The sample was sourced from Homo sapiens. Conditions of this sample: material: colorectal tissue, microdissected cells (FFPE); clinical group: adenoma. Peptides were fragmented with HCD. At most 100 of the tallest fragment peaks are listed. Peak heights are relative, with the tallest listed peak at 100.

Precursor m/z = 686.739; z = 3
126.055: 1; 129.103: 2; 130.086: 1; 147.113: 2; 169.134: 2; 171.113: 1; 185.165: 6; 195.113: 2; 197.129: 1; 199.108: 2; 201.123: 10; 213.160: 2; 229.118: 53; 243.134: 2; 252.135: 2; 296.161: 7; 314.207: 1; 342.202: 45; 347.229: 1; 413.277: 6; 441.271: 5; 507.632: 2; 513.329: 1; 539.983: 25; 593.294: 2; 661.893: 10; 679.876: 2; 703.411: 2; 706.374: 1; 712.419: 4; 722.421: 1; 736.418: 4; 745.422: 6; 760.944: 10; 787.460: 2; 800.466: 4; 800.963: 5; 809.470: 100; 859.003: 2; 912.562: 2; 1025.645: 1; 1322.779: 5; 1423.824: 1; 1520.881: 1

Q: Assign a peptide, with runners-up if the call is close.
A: VELVPPTPAEIPRAIQSLK
Match confidence: high, 99%
Also possible: -

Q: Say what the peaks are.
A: y1 147.11 | y3 347.23 | y8 912.56 | y9 1025.65 | y9 2+ 513.33 | y12 1322.78 | y12 2+ 661.89 | y13 1423.82 | y13 2+ 712.42 | y14 1520.88 | y14 2+ 760.94 | y15 2+ 809.47 | y16 2+ 859.00 | b2 229.12 | b3 342.20 | b4 441.27 | b7 736.42 | y1-H2O 129.10 | y1-NH3 130.09 | y13-H2O 2+ 703.41 | y15-H2O 2+ 800.47 | y15-NH3 2+ 800.96 | a2 201.12 | a3 314.21 | a4 413.28 | int VP-CO 169.13 | int PT-CO 171.11 | int LV-CO 185.17 | int PP 195.11 | int VP 197.13 | int PT 199.11 | int LV 213.16 | int EL 243.13 | int PPT 296.16 | int PPTPAE 593.29